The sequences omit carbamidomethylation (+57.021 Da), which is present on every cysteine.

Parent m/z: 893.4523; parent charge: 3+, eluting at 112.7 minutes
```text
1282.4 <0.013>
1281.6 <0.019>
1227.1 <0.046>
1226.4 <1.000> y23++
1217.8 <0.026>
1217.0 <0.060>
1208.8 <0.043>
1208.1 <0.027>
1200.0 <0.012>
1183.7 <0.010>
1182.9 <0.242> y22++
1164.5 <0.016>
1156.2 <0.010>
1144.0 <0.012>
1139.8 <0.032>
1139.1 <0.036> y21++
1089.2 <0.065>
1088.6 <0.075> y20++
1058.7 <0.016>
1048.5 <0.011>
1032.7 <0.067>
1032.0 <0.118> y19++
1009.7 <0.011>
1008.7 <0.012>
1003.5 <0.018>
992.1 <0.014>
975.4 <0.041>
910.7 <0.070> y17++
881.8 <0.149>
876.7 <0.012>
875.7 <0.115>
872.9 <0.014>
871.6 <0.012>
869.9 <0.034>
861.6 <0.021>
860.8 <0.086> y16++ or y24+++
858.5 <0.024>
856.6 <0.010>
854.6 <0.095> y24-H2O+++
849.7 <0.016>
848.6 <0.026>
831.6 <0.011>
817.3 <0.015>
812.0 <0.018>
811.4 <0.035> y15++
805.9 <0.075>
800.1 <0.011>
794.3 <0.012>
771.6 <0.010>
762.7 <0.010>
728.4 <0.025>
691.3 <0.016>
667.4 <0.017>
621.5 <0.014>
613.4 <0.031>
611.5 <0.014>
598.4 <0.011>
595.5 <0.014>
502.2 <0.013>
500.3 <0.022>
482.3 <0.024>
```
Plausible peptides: {"VQSSTLNEVVTDAISMNPTPTDK[Label:13C(6)15N(2)]GR[Label:13C(6)15N(4)]": "99%"}
Modified residues: a heavy SILAC label on K23 and a heavy SILAC label on R25
Calculated monoisotopic mass: 2677.3348 Da
Precursor mass error: +0.1 ppm
Intensity explained: 56%
Cleavages seen: 7 of 24
Protein match: GTPase Der (der, A6QH24)
Measured neutral mass: 2677.335 Da
Stretches of unproven order: V1-Q2, N7-E8, T11-R25

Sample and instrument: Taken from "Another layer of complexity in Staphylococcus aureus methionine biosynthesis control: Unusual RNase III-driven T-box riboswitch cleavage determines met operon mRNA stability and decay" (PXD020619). Sampled organism(s): Staphylococcus aureus subsp. aureus str. Newman. The protease here was trypsin. Fragmentation method: CID. MS2 resolution: low (0.5 m/z tolerance).